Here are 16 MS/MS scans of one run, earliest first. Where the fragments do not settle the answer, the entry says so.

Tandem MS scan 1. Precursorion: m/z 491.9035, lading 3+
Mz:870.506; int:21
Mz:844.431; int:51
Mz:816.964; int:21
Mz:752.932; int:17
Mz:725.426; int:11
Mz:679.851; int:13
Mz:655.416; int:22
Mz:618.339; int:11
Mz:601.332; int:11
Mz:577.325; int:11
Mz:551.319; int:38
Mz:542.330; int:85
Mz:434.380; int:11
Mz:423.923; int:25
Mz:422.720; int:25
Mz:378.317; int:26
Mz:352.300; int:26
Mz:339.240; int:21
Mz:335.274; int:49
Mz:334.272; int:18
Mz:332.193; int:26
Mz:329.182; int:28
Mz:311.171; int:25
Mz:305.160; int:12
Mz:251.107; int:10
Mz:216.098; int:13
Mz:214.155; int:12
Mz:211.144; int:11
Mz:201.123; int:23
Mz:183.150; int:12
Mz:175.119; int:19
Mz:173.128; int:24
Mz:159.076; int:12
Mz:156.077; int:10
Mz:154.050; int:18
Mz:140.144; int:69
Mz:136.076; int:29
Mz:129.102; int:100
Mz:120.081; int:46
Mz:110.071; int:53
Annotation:
175.12 → y_1 +R
618.34 → y_4 +WKE
844.43 → y_6 +PE
422.72 → y_6 2+
159.08 → b_2 +AS
Rank 1: ASENDLPEWKER
Estimated probability: 0.85
Not ruled out: none close
PTMs: none
Share of listed intensity explained: 11%
Bonds covered: 4 of 11
Order not fixed by the main ion series: A1-S2, E3-L6, P7-E8, W9-E11

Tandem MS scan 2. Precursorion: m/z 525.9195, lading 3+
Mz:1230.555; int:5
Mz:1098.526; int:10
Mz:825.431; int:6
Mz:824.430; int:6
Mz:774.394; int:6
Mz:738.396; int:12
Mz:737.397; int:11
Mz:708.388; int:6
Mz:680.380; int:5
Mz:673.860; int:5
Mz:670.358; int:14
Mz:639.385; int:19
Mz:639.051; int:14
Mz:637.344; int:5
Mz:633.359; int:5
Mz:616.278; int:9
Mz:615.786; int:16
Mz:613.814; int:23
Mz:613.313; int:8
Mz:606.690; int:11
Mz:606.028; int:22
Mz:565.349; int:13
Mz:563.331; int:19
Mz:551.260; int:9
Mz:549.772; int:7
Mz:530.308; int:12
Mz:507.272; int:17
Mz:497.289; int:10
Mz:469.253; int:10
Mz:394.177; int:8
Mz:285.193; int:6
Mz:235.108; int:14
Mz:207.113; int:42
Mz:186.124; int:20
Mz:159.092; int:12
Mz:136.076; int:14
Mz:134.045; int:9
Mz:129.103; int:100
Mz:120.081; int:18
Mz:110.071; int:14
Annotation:
134.05 → y_1 +D
551.26 → b_10 2+
1230.56 → b_11 +E
615.79 → b_11 2+
110.07 → Imm-H
136.08 → Imm-Y
159.09 → Imm-W
Rank 1: WAKGHYTEGAELVD
Estimated probability: 0.60
Not ruled out: none close

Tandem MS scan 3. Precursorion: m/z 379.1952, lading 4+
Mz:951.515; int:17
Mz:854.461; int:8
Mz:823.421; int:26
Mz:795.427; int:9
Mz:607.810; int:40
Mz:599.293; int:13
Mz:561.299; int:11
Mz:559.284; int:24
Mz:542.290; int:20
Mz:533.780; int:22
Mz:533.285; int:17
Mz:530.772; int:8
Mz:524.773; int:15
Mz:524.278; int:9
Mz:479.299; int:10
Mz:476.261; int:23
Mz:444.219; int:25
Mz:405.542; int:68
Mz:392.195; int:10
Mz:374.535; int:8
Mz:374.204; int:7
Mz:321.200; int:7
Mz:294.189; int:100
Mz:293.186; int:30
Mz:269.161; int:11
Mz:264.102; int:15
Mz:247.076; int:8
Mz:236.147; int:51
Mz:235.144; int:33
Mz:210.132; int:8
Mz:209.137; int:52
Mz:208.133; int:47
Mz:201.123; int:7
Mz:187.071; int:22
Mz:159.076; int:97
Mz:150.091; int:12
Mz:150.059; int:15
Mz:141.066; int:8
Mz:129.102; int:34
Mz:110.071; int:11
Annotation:
150.06 → y_1 +M
264.10 → y_2 +N
392.20 → y_3 +K
530.77 → y_8 2+
559.28 → y_9 2+ +G
607.81 → y_10 2+ +P
405.54 → y_10 3+
247.08 → y_2-NH3
599.29 → y_10-NH3 2+
201.12 → a_2
110.07 → Imm-H
Rank 1: IDAPGHRDFIKNM
Estimated probability: 0.99
Not ruled out: none close
PTMs: none
Share of listed intensity explained: 23%
Bonds covered: 6 of 12
Order not fixed by the main ion series: I1-A3, H6-I10

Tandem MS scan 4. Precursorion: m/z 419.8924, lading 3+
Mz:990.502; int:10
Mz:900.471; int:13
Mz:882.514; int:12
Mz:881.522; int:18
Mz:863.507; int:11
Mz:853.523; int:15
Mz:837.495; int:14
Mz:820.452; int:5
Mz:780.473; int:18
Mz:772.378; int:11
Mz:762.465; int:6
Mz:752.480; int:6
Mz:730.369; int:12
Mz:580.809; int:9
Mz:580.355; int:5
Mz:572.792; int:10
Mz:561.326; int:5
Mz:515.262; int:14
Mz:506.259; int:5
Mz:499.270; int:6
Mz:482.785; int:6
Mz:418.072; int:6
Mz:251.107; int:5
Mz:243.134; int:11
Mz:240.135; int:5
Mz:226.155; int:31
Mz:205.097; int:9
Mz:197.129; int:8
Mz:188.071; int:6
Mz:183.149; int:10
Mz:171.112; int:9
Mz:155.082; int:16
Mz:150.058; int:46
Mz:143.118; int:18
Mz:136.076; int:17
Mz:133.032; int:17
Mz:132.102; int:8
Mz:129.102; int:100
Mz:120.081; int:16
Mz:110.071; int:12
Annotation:
132.10 → y_1 +I
990.50 → y_8
580.81 → y_10 2+ +GI
155.08 → b_2 +PG
499.27 → b_9 2+
243.13 → y_2-H2O
Rank 1: PGIADRMQKEI
Estimated probability: 0.90
Not ruled out: none close
PTMs: none
Share of listed intensity explained: 10%
Bonds covered: 5 of 10
Order not fixed by the main ion series: A4-K9

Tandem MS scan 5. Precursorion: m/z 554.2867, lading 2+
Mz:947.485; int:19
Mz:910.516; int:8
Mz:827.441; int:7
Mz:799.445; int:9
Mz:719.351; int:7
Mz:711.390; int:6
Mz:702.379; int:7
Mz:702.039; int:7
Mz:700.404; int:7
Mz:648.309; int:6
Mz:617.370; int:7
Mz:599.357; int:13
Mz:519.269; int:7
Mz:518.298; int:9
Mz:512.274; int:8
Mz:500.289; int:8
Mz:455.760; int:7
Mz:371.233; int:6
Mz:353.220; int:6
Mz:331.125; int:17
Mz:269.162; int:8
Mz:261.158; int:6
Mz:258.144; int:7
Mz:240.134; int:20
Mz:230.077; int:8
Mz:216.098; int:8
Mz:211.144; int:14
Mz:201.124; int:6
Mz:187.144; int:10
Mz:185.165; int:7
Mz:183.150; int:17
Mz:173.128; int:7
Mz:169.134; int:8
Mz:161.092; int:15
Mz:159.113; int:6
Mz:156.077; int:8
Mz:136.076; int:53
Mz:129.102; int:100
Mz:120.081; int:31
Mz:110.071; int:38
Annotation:
161.09 → y_2 +AA
258.14 → b_2 +EK
371.23 → b_3 +L
518.30 → b_4 +F
617.37 → b_5 +V
947.49 → b_8 +TND
240.13 → b_2-H2O
353.22 → b_3-H2O
500.29 → b_4-H2O
599.36 → b_5-H2O
700.40 → b_6-H2O
331.13 → internal TND
120.08 → Imm-F
Rank 1: EKLFVTNDAA
Estimated probability: 0.95
Not ruled out: none close
PTMs: none
Share of listed intensity explained: 30%
Bonds covered: 5 of 9
Order not fixed by the main ion series: E1-K2, T6-D8

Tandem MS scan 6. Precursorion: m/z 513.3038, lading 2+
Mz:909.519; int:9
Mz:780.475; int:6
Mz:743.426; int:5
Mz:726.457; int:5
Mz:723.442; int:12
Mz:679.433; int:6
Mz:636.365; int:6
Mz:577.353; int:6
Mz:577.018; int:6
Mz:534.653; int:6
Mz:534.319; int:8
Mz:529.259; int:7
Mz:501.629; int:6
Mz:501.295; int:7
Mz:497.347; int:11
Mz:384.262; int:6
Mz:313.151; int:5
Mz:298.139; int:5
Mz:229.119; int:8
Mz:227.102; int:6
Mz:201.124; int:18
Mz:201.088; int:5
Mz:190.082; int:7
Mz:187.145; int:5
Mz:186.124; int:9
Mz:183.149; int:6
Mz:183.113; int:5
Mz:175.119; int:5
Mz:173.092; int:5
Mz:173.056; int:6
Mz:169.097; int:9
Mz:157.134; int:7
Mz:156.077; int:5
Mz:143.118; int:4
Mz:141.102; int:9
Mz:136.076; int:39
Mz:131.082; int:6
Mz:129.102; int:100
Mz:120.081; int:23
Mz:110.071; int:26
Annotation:
190.08 → y_2 +NG
529.26 → y_5 +PEL
384.26 → b_4
497.35 → b_5 +I
723.44 → b_7 +PE
173.06 → y_2-NH3
129.10 → a_2
Rank 1: VGKVIPELNG
Estimated probability: 0.40
Not ruled out: VGKVLPELNG, 0.40
These differ only by I and L, which have the same mass.

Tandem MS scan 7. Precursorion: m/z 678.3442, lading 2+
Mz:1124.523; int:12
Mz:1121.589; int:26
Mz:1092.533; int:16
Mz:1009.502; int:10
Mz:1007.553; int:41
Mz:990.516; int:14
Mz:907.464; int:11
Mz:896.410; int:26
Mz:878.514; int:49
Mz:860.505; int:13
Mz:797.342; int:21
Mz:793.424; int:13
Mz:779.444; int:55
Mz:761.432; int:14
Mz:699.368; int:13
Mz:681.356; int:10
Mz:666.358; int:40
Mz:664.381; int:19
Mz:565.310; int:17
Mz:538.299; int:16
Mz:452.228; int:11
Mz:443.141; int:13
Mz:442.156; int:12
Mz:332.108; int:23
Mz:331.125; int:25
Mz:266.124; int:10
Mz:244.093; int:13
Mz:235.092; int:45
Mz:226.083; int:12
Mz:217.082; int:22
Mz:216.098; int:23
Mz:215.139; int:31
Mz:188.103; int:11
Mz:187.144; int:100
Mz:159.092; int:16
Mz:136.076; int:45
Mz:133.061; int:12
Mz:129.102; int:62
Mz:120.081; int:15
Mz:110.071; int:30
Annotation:
235.09 → y_2 +TD
215.14 → b_2 +TL
538.30 → b_5 +SVH
666.36 → b_6 +Q
779.44 → b_7 +L
878.51 → b_8 +V
1007.55 → b_9 +E
1121.59 → b_10 +N
217.08 → y_2-H2O
331.13 → y_3-H2O
332.11 → y_3-NH3
1124.52 → y_10-NH3
761.43 → b_7-H2O
860.51 → b_8-H2O
187.14 → a_2
188.10 → internal NT-CO
216.10 → internal NT
226.08 → internal EN-H2O
244.09 → internal EN
266.12 → internal HQ
452.23 → internal SVHQ
110.07 → Imm-H
Rank 1: TLSVHQLVENTD
Estimated probability: 0.98
Not ruled out: none close
PTMs: none
Share of listed intensity explained: 64%
Bonds covered: 7 of 11
Order not fixed by the main ion series: T1-L2, S3-H5, T11-D12

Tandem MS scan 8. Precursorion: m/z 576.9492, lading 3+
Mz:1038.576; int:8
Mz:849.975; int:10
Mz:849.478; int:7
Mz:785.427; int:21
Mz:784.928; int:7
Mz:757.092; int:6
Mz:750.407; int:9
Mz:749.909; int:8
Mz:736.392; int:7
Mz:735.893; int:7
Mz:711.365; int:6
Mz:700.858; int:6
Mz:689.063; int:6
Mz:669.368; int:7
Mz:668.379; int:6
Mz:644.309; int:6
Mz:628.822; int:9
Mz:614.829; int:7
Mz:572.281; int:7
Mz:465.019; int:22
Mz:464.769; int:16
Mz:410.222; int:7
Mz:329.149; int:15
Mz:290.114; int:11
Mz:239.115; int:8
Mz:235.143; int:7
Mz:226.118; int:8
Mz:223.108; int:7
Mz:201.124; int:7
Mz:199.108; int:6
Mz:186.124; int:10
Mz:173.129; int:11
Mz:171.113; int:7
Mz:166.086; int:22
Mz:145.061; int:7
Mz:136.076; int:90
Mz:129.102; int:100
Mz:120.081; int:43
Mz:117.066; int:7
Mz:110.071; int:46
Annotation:
166.09 → y_1 +F
329.15 → y_2 +Y
711.37 → y_11 2+
145.06 → b_2 +GS
644.31 → b_11 2+
700.86 → b_12 2+ +I
290.11 → b_3-H2O
117.07 → a_2
173.13 → internal VT-CO
201.12 → internal VT
239.12 → internal TH
110.07 → Imm-H
120.08 → Imm-F
136.08 → Imm-Y
Rank 1: GSYVTHETKHFIYF
Estimated probability: 0.90
Not ruled out: none close
PTMs: none
Share of listed intensity explained: 47%
Bonds covered: 5 of 13
Order not fixed by the main ion series: G1-S2, V4-F11

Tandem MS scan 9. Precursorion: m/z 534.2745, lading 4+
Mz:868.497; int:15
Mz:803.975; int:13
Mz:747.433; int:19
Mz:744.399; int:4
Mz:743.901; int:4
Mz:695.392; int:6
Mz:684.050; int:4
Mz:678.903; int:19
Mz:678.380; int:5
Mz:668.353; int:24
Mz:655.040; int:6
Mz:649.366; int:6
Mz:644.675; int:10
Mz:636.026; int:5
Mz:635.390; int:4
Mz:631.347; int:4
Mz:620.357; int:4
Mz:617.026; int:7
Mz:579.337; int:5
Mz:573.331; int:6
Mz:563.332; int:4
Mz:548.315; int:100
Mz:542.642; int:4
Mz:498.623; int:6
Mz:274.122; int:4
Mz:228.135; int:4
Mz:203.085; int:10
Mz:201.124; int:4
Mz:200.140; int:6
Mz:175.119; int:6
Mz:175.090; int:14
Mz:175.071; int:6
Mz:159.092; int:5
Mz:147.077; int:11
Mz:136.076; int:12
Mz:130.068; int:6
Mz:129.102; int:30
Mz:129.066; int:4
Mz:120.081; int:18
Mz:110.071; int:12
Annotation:
175.12 → y_1 +R
563.33 → y_5
695.39 → y_12 2+
548.32 → y_14 3+ +PR
644.68 → y_17 3+ +ACD
668.35 → y_18 3+ +A
203.09 → b_2 +MA
274.12 → b_3 +A
175.09 → a_2
201.12 → internal TV
110.07 → Imm-H
120.08 → Imm-F
136.08 → Imm-Y
Rank 1: MAACDPRHGRYLTVAAVFR
Estimated probability: 0.90
Not ruled out: none close
PTMs: none
Share of listed intensity explained: 51%
Bonds covered: 7 of 18
Order not fixed by the main ion series: C4-D5, P6-R7, H8-V14, A15-F18

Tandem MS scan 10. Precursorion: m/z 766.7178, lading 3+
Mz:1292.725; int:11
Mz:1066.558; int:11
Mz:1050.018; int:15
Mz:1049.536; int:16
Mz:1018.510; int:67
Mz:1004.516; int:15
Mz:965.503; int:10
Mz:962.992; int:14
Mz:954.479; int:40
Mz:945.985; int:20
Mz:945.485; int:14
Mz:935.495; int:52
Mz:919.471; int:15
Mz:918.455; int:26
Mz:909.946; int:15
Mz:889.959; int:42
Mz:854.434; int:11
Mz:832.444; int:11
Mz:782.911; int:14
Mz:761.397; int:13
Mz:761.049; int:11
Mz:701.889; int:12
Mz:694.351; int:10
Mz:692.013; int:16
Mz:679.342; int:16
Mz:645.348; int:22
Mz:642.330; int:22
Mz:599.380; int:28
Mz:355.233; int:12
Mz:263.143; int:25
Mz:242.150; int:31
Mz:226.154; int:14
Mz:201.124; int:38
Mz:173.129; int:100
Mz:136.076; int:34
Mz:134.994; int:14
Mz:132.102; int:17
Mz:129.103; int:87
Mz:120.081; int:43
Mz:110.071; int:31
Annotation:
132.10 → y_1 +L
263.14 → y_2 +M
201.12 → b_2 +TV
782.91 → b_14 2+
832.44 → b_15 2+ +V
889.96 → b_16 2+ +D
954.48 → b_17 2+ +E
1018.51 → b_18 2+ +Q
173.13 → a_2
761.05 → parent-NH3 3+
242.15 → internal VAA
120.08 → Imm-F
Rank 1: TVAAVFRGRMSMKEVDEQML
Estimated probability: 0.90
Not ruled out: none close
PTMs: none
Share of listed intensity explained: 43%
Bonds covered: 7 of 19
Order not fixed by the main ion series: T1-V2, A3-E14

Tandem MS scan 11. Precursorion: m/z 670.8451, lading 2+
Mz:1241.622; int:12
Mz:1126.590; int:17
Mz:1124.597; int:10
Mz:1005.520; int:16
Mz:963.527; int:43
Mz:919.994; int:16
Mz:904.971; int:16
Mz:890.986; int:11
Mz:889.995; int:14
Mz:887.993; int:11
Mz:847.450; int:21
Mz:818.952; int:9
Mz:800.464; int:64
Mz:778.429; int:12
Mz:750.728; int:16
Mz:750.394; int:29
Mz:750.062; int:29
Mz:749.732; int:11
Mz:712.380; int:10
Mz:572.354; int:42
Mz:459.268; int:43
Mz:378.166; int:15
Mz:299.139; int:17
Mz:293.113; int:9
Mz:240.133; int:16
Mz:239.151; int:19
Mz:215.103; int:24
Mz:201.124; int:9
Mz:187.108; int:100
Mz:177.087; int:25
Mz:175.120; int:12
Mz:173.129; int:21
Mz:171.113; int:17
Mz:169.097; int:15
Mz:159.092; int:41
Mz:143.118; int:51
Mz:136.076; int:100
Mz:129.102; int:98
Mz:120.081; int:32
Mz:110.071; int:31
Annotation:
175.12 → y_1 +R
459.27 → y_4 +GVQ
572.35 → y_5 +L
800.46 → y_7 +EV
963.53 → y_8 +Y
1126.59 → y_9 +Y
1241.62 → y_10 +D
215.10 → b_2 +VD
378.17 → b_3 +Y
187.11 → a_2
143.12 → internal LG-CO
171.11 → internal LG
293.11 → internal YE
136.08 → Imm-Y
Rank 1: VDYYEVLGVQR
Estimated probability: 0.99
Not ruled out: none close
PTMs: none
Share of listed intensity explained: 50%
Bonds covered: 7 of 10
Order not fixed by the main ion series: E5-V6, G8-Q10

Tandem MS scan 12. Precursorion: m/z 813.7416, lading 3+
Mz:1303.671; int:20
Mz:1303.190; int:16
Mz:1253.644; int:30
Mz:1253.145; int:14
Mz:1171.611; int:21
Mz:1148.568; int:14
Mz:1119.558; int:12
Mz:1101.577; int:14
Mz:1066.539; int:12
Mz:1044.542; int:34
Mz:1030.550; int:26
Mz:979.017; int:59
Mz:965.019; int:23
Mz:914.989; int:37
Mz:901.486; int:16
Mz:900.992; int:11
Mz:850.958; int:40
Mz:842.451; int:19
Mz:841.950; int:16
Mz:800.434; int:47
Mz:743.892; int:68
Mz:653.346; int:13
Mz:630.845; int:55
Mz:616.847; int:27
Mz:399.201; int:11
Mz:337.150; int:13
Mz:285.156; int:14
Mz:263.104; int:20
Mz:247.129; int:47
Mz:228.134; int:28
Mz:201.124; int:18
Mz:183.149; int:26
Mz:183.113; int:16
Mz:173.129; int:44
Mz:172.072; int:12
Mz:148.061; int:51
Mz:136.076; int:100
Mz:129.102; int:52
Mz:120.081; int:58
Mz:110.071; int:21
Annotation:
630.85 → b_11 2+
743.89 → b_13 2+ +PE
800.43 → b_14 2+ +L
850.96 → b_15 2+ +T
914.99 → b_16 2+ +Q
979.02 → b_17 2+ +Q
1044.54 → b_18 2+ +M
841.95 → b_15-H2O 2+
842.45 → b_15-NH3 2+
173.13 → internal TV-CO
183.11 → internal TV-H2O
201.12 → internal TV
263.10 → internal FD
120.08 → Imm-F
136.08 → Imm-Y
Rank 1: RGSQQYRALTVPELTQQMFDA
Estimated probability: 0.90
Not ruled out: none close
PTMs: none
Share of listed intensity explained: 54%
Bonds covered: 7 of 20
Order not fixed by the main ion series: R1-V11, P12-E13, F19-A21

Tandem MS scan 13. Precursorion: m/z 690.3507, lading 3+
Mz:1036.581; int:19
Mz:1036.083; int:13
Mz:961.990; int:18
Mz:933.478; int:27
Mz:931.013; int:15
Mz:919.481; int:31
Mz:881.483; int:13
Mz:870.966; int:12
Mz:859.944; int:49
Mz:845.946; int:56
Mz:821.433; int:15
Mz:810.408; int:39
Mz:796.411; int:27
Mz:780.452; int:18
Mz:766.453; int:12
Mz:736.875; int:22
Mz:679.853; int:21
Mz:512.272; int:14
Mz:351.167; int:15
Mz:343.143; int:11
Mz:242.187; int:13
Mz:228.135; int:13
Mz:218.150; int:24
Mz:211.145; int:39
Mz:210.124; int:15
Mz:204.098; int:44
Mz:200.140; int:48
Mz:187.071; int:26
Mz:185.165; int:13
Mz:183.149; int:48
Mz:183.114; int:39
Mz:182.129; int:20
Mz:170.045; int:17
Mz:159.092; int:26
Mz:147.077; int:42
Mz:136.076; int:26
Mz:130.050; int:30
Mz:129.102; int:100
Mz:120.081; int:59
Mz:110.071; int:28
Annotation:
147.08 → y_1 +Q
204.10 → y_2 +G
351.17 → y_3 +F
679.85 → b_12 2+
736.88 → b_13 2+ +N
810.41 → b_14 2+ +F
859.94 → b_15 2+ +V
933.48 → b_16 2+ +F
961.99 → b_17 2+ +G
130.05 → y_1-NH3
187.07 → y_2-NH3
120.08 → Imm-F
Rank 1: RSGPFGQIFRPDNFVFGQ
Estimated probability: 0.90
Not ruled out: none close
PTMs: none
Share of listed intensity explained: 35%
Bonds covered: 6 of 17
Order not fixed by the main ion series: R1-D12

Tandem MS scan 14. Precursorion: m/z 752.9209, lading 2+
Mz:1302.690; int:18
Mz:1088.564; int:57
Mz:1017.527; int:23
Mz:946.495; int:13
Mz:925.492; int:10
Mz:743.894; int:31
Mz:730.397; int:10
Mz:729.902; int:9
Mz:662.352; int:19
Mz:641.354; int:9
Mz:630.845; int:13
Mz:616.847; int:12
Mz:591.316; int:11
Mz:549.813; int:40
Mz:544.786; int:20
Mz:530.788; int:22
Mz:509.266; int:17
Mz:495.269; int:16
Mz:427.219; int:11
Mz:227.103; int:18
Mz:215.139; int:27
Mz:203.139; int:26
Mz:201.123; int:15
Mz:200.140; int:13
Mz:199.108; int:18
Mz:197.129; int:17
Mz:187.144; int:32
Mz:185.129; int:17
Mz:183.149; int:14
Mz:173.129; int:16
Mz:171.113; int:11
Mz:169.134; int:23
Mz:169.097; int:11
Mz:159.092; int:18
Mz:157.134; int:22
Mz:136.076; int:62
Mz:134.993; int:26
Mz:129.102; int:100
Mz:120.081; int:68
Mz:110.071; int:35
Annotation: -
Rank 1: none found

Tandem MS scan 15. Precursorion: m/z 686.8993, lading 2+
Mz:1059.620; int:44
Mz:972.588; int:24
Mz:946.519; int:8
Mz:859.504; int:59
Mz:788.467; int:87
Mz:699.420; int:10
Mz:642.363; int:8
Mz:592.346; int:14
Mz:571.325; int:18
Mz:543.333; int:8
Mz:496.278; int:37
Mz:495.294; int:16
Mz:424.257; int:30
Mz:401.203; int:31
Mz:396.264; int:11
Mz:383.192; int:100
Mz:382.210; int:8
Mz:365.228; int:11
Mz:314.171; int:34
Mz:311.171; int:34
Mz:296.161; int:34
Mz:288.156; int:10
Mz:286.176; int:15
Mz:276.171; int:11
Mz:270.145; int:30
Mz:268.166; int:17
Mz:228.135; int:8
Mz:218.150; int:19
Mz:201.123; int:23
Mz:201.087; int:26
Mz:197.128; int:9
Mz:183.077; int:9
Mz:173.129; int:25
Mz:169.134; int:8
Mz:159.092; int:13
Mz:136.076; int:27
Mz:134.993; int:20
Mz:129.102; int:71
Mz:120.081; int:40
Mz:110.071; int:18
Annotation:
218.15 → y_2 +KA
592.35 → y_5 +NIF
788.47 → y_7 +PV
859.50 → y_8 +A
972.59 → y_9 +L
1059.62 → y_10 +S
201.09 → b_2 +(+42.01)-AS
314.17 → b_3 +L
401.20 → b_4 +S
201.12 → y_2-NH3
183.08 → b_2-H2O
296.16 → b_3-H2O
383.19 → b_4-H2O
496.28 → b_5-H2O
286.18 → a_3
169.13 → internal PV-CO
197.13 → internal PV
228.14 → internal NI
268.17 → internal APV
270.15 → internal SLS-H2O
276.17 → internal FK
288.16 → internal SLS
311.17 → internal PVN
382.21 → internal APVN
424.26 → internal PVNI
571.33 → internal PVNIF
699.42 → internal PVNIFK
120.08 → Imm-F
Rank 1: (+42.01)-ASLSLAPVNIFKA
Estimated probability: 0.90
Not ruled out: none close
PTMs: acetylation on the N-terminus
Share of listed intensity explained: 77%
Bonds covered: 7 of 12
Order not fixed by the main ion series: A1-S2, P7-V8, N9-F11, K12-A13

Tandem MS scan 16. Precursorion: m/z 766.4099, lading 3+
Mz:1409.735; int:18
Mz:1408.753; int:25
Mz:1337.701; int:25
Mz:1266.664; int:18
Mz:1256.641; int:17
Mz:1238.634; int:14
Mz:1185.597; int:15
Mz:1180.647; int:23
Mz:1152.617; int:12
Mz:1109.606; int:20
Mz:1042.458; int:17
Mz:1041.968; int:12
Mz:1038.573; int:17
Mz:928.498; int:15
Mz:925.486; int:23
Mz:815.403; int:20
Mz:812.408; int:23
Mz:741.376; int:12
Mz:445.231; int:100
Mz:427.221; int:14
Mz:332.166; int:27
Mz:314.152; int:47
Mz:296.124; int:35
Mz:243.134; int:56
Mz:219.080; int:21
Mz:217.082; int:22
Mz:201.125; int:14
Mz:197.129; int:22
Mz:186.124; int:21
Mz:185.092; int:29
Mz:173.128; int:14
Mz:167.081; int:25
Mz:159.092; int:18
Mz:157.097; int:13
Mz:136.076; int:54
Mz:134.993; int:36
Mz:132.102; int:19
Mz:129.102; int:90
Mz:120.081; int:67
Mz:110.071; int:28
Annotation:
132.10 → y_1 +L
445.23 → y_4 +PSE
1185.60 → y_11
1256.64 → y_12 +A
219.08 → b_2 +MS
332.17 → b_3 +L
815.40 → b_8
928.50 → b_9 +L
243.13 → y_2-H2O
427.22 → y_4-H2O
1238.63 → y_12-H2O
314.15 → b_3-H2O
1152.62 → b_12-NH3
Rank 1: MSLLAANNLLAGLRGEPMPSEL
Estimated probability: 0.90
Not ruled out: none close
PTMs: none
Share of listed intensity explained: 34%
Bonds covered: 8 of 21
Order not fixed by the main ion series: M1-S2, L4-N8, G12-M18, P19-E21

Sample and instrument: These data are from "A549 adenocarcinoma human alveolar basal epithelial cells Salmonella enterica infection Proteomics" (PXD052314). The study's record names Escherichia coli and Homo sapiens. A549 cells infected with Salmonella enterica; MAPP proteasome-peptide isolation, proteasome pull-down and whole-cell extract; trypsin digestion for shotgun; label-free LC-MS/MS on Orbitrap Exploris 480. Sample details: strain: A549; material: cells. The spectra come from peptides that were not subjected to protease digestion. Spectra were recorded on Orbitrap Exploris 480 using HCD fragmentation.